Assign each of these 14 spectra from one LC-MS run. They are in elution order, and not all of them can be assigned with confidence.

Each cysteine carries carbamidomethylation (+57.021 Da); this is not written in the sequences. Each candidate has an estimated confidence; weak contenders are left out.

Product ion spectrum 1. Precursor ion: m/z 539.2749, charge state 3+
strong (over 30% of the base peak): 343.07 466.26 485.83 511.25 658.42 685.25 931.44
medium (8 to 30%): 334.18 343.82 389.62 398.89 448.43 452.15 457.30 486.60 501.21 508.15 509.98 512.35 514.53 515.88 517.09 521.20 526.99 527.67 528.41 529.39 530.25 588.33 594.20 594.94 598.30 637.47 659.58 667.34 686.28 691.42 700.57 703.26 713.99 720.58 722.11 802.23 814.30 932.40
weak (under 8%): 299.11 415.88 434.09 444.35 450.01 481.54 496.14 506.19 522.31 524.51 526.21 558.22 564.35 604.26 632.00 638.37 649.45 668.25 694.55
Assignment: SSDRGTVVEPSGTPAR (confidence 0.99)
Mods: none
Chemical formula: C65H110N22O26
Assigned peaks: y3 = 343.07; y4 = 444.35; y9²⁺ or b9-H2O²⁺ = 457.30; b9²⁺ = 466.26; y5 = 501.21; b10²⁺ = 514.53; b11²⁺ = 558.22; y6 = 588.33; b6 = 604.26; b13²⁺ = 637.47; y7-H2O = 667.34; y7 = 685.25; y7 isotope = 686.28; b7 = 703.26; b8 = 802.23; y8 = 814.30; b9 = 931.44; b9 isotope = 932.40

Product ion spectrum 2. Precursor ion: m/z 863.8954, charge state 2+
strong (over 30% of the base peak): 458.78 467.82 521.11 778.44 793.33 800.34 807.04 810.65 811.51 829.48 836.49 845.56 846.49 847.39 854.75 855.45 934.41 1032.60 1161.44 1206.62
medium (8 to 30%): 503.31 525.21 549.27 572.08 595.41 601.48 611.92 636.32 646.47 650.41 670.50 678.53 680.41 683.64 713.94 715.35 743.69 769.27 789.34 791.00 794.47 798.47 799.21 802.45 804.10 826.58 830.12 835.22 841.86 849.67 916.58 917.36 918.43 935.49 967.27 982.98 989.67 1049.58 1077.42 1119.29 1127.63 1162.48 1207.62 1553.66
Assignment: YGSQIEDQRECVSR (confidence 0.85)
Mods: only the fixed ones
Chemical formula: C69H111N23O27S
Organism: Canis lupus
Assigned peaks: y7²⁺ = 467.82; y4-H2O = 503.31; y4 = 521.11; y8²⁺ = 525.21; b5 = 549.27; y10²⁺ = 646.47; y5 = 650.41; b6 = 678.53; y6-NH3 = 789.34; b7 = 793.33; b7 isotope = 794.47; prec-H2O²⁺ = 854.75; y7-NH3 = 917.36; y7 = 934.41; y7 isotope = 935.49; y8 = 1049.58; b9 = 1077.42; b10 = 1206.62; b10 isotope = 1207.62

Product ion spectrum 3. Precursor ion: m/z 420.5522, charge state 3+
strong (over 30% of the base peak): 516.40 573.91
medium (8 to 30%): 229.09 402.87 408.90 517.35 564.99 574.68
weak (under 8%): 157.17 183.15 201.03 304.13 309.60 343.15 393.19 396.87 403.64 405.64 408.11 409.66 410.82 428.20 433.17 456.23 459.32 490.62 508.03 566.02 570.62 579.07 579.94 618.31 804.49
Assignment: LDNIWGKEER (confidence 0.99)
Mods: none
Chemical formula: C55H86N16O18
Assigned peaks: b2 = 229.09; y2 = 304.13; y5²⁺ = 309.60; b3 = 343.15; y6²⁺ = 402.87; y3 = 433.17; b4 = 456.23; y7²⁺ = 459.32; y8²⁺ = 516.40; y9-H2O²⁺ = 564.99; y9²⁺ = 573.91; y5 = 618.31

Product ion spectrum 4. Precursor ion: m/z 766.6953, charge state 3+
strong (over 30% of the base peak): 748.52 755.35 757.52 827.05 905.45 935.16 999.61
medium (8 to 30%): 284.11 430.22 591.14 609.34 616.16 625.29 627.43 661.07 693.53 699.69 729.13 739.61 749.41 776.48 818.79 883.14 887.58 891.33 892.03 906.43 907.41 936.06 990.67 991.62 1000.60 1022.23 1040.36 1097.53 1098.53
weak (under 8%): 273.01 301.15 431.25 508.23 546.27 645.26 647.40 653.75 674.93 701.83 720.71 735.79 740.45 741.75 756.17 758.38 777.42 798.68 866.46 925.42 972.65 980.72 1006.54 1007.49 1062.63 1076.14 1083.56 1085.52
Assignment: NWESETPGNKDDQEIHTLGK (confidence 0.98)
Mods: none
Chemical formula: C97H148N28O37
Assigned peaks: b2-NH3 = 284.11; b2 = 301.15; b3 = 430.22; y12²⁺ = 699.69; y14²⁺ = 776.48; y15²⁺ = 827.05; y16²⁺ = 891.33; y8 = 925.42; y17²⁺ = 935.16; y18²⁺ = 999.61; y9 = 1040.36

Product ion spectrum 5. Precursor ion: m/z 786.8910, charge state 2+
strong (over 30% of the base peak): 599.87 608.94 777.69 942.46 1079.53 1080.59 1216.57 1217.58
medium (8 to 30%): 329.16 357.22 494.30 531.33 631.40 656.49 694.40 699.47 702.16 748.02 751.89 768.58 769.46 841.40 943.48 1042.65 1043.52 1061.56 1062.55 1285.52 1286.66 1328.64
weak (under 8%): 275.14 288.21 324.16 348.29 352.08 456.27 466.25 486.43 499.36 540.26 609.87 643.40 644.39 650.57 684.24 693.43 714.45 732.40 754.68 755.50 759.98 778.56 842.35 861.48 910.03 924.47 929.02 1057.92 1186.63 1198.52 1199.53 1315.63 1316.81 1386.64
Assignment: unassigned

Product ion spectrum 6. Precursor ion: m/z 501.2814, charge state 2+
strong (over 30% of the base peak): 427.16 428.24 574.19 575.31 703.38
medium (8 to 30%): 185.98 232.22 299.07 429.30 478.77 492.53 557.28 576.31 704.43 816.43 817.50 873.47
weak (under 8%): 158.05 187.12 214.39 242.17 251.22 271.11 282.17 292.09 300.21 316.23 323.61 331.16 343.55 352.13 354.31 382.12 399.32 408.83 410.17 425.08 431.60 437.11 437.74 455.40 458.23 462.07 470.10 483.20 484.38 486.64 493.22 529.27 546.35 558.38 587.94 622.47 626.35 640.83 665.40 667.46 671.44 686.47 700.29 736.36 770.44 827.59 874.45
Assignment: (+42.01)-AANKFPGVR (confidence 0.40); else (+42.01)-AAKNFPGVR (confidence 0.20)
The peaks leave doubt about the order of one residue pair.
Assigned peaks (top candidate): y1-NH3 = 158.05; a3 = 271.11; b3-NH3 = 282.17; b3 = 299.07; y3 = 331.16; b4 = 427.16; y4 = 428.24; y4 isotope = 429.30; prec-H2O²⁺ = 492.53; b5-NH3 = 557.28; b5-NH3 isotope = 558.38; b5 = 574.19; y5 = 575.31; y5 isotope = 576.31; y6 = 703.38; y6 isotope = 704.43

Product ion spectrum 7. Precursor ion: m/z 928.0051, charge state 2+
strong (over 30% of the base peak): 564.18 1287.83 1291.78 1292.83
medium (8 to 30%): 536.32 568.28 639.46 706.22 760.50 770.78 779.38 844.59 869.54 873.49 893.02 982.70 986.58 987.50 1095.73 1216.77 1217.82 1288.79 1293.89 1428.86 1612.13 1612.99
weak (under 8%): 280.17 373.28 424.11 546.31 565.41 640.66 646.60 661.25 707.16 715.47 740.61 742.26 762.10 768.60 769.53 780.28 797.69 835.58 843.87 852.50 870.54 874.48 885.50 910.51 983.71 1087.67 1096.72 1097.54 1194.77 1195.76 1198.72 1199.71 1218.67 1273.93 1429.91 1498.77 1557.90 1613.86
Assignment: unidentified

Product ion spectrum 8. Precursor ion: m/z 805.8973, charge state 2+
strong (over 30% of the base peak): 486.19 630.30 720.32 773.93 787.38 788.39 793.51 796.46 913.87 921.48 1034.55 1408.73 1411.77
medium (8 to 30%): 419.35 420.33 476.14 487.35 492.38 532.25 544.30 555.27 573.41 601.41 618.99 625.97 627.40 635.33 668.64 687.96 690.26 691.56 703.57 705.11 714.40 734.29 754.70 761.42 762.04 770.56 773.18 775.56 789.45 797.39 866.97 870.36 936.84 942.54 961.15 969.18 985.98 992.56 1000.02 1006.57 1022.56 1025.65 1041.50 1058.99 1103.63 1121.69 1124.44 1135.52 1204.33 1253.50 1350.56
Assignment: AQEFTLQYGVDRPS (confidence 0.99)
Mods: none
Chemical formula: C71H107N19O24
Organism: Canis lupus
Assigned peaks: b4 = 476.14; y5 = 573.41; y6 = 630.30; b6 = 690.26; y13²⁺ = 770.56; y7 = 793.51; prec-H2O²⁺ = 796.46; y8 = 921.48; y9 = 1034.55; y10 = 1135.52; b12 = 1408.73; y12 = 1411.77

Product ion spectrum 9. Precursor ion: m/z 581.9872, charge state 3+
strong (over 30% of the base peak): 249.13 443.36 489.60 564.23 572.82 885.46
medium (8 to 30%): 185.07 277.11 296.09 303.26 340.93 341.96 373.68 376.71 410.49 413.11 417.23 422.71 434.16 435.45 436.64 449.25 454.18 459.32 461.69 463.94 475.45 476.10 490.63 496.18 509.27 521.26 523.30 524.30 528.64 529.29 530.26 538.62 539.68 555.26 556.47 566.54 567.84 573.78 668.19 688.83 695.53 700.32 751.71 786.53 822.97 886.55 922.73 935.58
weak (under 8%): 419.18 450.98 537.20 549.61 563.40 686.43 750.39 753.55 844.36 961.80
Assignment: no reliable match

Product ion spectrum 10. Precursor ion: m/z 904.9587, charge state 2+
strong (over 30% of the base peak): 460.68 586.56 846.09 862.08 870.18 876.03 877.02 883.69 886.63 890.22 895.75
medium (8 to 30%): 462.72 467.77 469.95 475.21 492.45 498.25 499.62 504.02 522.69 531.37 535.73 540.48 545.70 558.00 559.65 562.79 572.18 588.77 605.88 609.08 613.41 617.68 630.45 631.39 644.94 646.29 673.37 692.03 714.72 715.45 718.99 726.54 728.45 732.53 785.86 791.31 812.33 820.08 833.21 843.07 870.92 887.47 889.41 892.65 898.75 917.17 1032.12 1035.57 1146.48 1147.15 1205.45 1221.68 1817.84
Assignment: none found

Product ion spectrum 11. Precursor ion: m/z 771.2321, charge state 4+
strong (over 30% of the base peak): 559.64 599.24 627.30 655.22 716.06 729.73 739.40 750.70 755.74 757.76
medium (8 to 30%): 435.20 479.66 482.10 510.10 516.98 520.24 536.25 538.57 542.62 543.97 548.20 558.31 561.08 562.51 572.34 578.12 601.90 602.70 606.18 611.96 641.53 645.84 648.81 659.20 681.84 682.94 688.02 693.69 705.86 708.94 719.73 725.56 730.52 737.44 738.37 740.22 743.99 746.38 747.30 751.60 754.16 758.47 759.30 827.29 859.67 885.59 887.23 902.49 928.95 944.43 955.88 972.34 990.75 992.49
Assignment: not identified

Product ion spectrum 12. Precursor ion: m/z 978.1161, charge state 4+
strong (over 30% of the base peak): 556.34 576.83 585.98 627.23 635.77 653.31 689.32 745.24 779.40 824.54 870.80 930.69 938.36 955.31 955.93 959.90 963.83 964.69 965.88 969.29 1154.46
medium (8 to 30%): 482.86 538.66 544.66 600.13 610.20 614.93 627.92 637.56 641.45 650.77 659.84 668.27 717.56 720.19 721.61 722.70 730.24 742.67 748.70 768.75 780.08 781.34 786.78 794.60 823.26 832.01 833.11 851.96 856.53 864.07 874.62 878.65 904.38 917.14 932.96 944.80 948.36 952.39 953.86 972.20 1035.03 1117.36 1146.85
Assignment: unknown

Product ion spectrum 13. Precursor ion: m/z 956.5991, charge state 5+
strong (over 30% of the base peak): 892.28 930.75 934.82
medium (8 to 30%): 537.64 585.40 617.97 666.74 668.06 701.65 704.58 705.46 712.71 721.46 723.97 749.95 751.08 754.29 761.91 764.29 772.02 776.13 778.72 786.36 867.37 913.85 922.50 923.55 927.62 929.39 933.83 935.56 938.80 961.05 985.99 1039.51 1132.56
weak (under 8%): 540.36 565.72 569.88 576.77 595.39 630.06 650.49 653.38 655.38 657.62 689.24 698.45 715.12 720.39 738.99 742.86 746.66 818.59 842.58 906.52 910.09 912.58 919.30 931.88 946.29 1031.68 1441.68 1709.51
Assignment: not identified

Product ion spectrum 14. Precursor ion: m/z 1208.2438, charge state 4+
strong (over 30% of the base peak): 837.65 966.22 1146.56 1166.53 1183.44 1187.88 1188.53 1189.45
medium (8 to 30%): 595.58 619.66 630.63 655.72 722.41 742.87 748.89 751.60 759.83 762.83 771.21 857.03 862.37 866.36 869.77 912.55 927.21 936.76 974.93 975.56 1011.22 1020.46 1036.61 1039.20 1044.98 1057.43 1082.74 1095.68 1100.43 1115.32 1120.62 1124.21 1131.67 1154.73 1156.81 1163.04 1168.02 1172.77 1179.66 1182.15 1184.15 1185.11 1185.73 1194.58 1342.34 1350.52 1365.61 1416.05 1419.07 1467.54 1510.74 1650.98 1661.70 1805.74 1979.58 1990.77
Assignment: not identified

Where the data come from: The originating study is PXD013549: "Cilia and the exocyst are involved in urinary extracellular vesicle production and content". The sample was prepared from Canis lupus familiaris. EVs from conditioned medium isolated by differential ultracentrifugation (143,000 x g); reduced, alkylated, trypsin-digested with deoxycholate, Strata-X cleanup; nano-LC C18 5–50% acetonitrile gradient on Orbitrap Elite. The sample: strain: MDCK; material: extracellular vesicles from conditioned medium; medium: MEM with 5% exosome-depleted FBS; extract: ultracentrifugation pellet, tryptic digest. Digestion protease: trypsin. Acquisition instrument: LTQ Orbitrap Elite. Fragment masses are of low resolution, good to about 0.5 m/z.